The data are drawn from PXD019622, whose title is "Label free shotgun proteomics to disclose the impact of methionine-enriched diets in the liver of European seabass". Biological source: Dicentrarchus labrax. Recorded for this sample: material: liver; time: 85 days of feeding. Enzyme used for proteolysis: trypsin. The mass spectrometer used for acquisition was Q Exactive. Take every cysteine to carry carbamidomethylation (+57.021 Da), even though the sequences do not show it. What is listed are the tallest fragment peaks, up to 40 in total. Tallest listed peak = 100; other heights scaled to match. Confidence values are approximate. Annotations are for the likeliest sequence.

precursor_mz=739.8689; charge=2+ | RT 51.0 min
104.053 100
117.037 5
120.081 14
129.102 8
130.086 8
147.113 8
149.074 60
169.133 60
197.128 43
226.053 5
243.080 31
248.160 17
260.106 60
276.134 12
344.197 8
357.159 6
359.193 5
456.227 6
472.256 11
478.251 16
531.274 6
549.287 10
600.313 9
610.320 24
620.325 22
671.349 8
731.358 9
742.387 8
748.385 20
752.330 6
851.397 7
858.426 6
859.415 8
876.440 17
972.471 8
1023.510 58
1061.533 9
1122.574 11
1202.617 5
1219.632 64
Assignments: 147.113 y1; 248.160 y2; 478.251 y4; 549.287 y5; 620.325 y6; 748.385 y7; 876.440 y8; 1023.510 y9; 1122.574 y10; 1219.632 y11; 610.320 y11^2; 260.106 b2; 357.159 b3; 456.227 b4; 731.358 b6; 859.415 b7; 129.102 y1-18; 130.086 y1-17; 359.193 y3-18; 531.274 y5-18; 858.426 y8-18; 243.080 b2-17; 169.133 internal PV-28; 197.128 internal PV; 276.134 internal FQ; 344.197 internal PVF; 472.256 internal QPVF; 600.313 internal PVFQQ; 671.349 internal PVFQQA; 104.053 immonium M; 120.081 immonium F
Likeliest peptide: MQPVFQQAATETK (very strong, 99%)
Formula: C64H103N17O21S | Calculated monoisotopic mass: 1477.7235 Da | Share of listed intensity explained: 86% | Backbone bonds with an ion: 10 of 12 | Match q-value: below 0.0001 | Source protein: Protein disulfide-isomerase A5 (pdia5, A0A8C4E1I1) | Position in protein: 203-215 | Measured neutral mass: 1477.723 Da